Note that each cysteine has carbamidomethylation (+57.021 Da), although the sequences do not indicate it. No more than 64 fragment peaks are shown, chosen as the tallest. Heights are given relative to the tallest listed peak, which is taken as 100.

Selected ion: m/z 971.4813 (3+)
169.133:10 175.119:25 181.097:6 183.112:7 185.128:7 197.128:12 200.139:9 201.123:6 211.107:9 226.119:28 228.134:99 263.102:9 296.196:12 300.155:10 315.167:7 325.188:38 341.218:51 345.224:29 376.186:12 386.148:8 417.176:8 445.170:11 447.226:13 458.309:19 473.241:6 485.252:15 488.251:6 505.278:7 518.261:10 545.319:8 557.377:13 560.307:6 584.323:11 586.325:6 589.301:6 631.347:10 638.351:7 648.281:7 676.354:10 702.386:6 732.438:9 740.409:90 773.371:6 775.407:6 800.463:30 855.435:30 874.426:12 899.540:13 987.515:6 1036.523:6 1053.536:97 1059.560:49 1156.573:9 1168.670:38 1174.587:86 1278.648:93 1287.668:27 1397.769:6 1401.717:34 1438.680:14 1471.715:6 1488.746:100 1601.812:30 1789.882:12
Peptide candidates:
  FDIALAAGDIPVQYCPQPTN(deam)GVVYFR, probability 0.99
Modified residues: deamidation on N20
Chemical formula: C134H198N32O39S
Monoisotopic mass: 2911.4215 Da
Precursor error: +0.2 ppm
Intensity explained: 38%
Bond coverage: 16 of 25
Stretches of unproven order: F1-D2, G8-D9, P11-Y14, P16-Q17, P18-T19, G21-V22, Y24-F25
Peak annotations:
* 175.119 = y1
* 263.102 = b2
* 300.155 = internal DIA
* 325.188 = internal PVQ
* 376.186 = b3
* 386.148 = internal CPQ
* 447.226 = b4
* 485.252 = y3
* 488.251 = internal PVQY
* 518.261 = y9-18^2+
* 560.307 = b5
* 584.323 = y4
* 631.347 = b6
* 648.281 = internal PVQYC
* 702.386 = b7
* 740.409 = y6
* 855.435 = y7
* 874.426 = b9
* 987.515 = b10
* 1053.536 = y9
* 1278.648 = y11
* 1438.680 = y12

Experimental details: Material from Cricetulus griseus was analysed. The study asks why mutant Chinese hamster ovary cells (CHO-MG) take up less polyamine and resist the polyamine synthesis inhibitor MGBG. Label-free membrane proteomics compared four biological replicates each of wild-type CHO and CHO-MG cells, alongside genome sequencing and knockdown or complementation of ATP13A3. Sample conditions: strain: CHO cells; material: cells; extract: membrane fraction. The peptides come from proteins digested with trypsin. The measurements were made on Q Exactive HF. Multiply charged fragments may be listed at their singly charged m/z, since the data were charge-deconvoluted.